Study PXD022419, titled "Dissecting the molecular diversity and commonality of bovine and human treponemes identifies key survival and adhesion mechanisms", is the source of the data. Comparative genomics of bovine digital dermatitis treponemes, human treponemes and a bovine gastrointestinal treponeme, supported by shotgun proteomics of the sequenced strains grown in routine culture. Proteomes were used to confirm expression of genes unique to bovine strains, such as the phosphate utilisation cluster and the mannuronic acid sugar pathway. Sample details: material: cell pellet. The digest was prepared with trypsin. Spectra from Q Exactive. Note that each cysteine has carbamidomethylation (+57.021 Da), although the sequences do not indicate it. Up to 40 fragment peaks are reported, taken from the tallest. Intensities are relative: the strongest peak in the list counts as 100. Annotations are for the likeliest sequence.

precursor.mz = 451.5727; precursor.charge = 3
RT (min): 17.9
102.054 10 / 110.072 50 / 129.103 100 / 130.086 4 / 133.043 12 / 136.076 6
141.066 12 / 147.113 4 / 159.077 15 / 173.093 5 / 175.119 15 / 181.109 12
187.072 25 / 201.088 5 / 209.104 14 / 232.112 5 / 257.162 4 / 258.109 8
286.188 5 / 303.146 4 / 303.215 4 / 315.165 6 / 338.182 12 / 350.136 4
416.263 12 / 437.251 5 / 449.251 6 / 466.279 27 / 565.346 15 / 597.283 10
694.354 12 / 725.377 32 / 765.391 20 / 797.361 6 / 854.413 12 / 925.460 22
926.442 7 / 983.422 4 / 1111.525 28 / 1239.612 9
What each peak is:
ion	m/z
y1 +K	147.113
y2 +R	303.215
y3 +Y	466.279
y4 +V	565.346
y5 +C	725.377
y6 +E	854.413
y7 +A	925.460
y9 +GE	1111.525
y10 +K	1239.612
y1-H2O	129.103
y1-NH3	130.086
y2-NH3	286.188
y3-NH3	449.251
int GEA	258.109
int KGE	315.165
imm E	102.054
imm C(cam)	133.043
imm Y	136.076
Candidates, best first:
- IKGEAECVYRK (very high)
Mods: only the fixed ones
Formula: C58H97N17O18S
Calculated monoisotopic mass: 1351.6918 Da
Precursor error: +3.3 ppm
Matched intensity: 55%
Bonds covered: 9 of 10
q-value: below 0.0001